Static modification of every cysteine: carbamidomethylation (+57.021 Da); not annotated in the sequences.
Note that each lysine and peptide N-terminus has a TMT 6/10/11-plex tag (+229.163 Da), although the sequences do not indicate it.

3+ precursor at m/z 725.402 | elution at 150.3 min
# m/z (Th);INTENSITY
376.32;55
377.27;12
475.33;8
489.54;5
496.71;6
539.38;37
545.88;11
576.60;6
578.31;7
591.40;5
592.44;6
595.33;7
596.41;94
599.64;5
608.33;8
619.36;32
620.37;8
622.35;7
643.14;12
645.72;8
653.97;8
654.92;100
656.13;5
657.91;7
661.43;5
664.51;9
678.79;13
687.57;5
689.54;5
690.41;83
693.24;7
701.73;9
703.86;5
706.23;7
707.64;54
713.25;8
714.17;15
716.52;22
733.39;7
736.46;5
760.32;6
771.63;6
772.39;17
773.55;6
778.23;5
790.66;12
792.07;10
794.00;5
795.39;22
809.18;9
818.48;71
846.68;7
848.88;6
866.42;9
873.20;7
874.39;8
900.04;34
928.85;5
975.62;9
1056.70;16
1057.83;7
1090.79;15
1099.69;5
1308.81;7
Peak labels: y1+ at 376.32 | y2+ at 539.38 | y3+ at 596.41 | y5+ at 795.39 | y6+ at 866.42 | b5+ at 733.39 | b6+ at 846.68 | b7+ at 975.62 | b8+ at 1090.79 | b8++ at 545.88 | b9++ at 619.36 | b10+ at 1308.81 | b10++ at 654.92 | b11++ at 690.41 | b14++ at 818.48 | y9-H2O++ at 591.40
Interpretation: FSGVLLEDFAAAQGYK
Certainty: 99%
Alternative assignments: none found
Modifications: only the fixed ones
Molecular formula: C96[13C]8H158N20[15N]2O28
Theoretical neutral mass: 2173.1825 Da
Intensity explained: 55%
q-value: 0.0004
Source protein: Uncharacterized protein (PAPYR_8397, A0ABQ8UAM5)
Location: 104-119
Taxon: Paratrimastix pyriformis
Precursor neutral mass: 2173.184 Da
Stretches of unproven order: F1-L5, A12-Q13

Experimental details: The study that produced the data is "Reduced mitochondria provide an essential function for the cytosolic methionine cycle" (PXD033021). Sample origin: Paratrimastix pyriformis. Conditions of this sample: material: cells; tmt channels: differential centrifugation subcellular fractions (LOPIT). Proteins were cut into peptides with trypsin. Acquired on Orbitrap Fusion with CID. Fragment m/z values are accurate only to about 0.5.